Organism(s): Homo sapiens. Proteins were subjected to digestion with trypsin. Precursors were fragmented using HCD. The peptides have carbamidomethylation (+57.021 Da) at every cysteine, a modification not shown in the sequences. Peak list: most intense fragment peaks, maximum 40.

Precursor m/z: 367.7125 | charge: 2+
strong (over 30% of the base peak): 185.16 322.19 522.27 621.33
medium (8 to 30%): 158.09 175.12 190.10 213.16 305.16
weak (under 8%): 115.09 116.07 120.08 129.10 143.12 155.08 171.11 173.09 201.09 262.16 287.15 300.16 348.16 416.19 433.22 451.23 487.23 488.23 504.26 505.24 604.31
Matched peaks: y1 +R 175.12, y2 +F 322.19, y3 +E 451.23, y4 +A 522.27, y5 +V 621.33, b2 +IV 213.16, y1-NH3 158.09, y2-NH3 305.16, y3-H2O 433.22, y4-H2O 504.26, y4-NH3 505.24, y5-NH3 604.31, a2 185.16, internal VA-CO 143.12, internal VA 171.11, internal AE-CO 173.09, internal AE 201.09, internal VAE 300.16, internal AEF 348.16, immonium F 120.08
ID: IVAEFR, probability 0.99
Mods: none
Calculated mass: 733.4123 Da
Backbone bonds with an ion: 5 of 5
Residues the ladder does not order: none